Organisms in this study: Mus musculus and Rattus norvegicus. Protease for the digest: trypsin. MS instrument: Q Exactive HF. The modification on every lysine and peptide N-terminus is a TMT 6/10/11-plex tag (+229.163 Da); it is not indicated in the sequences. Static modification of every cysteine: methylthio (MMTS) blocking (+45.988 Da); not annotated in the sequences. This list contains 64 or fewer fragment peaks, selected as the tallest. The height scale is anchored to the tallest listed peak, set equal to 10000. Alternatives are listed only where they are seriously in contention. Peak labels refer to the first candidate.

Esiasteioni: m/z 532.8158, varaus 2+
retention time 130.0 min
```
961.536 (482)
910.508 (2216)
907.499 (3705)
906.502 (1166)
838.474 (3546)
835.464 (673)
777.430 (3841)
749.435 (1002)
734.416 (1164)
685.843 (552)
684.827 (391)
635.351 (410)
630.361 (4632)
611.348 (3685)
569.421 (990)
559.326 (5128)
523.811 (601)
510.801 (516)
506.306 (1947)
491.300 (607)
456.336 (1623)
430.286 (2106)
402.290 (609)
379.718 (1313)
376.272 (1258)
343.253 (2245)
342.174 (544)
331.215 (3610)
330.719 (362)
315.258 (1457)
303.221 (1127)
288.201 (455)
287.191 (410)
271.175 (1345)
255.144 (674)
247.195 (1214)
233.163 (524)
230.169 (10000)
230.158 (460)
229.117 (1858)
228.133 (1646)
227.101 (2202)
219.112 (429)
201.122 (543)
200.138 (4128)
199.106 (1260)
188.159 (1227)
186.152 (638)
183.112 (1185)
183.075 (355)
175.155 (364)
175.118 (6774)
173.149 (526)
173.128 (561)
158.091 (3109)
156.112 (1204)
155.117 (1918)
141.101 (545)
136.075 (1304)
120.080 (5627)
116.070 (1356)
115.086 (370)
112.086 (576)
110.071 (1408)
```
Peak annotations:
| m/z | ion |
|---|---|
| 230.169 | cleaved tag |
| 175.118 | y1 |
| 120.080 | imm(F) |
| 559.326 | b3 |
| 630.361 | b4 |
| 777.430 | b5 |
| 331.215 | b1 |
| 158.091 | y1-17 |
| 430.286 | b2 |
| 506.306 | y4 |
| 271.175 | y2-17 |
| 734.416 | y6 |
| 303.221 | a1 |
| 749.435 | a5 |
| 402.290 | a2 |
| 523.811 | p-18(2+) |
| 112.086 | imm(R-17) |
| 288.201 | y2 |
| 635.351 | y5 |
Best candidate: TVEAFLR - secure, 99%
Elemental formula: C46[13C]4H82N11[15N]O13 | Calculated monoisotopic mass: 1063.6229 Da | Mass error: -5.5 ppm | Backbone bonds with an ion: 6 of 6 | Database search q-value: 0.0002 | Protein match: Translation initiation factor eIF2B subunit beta (Eif2b2, Q62818) | Protein positions: 173-179 | Order not fixed by the main ion series: none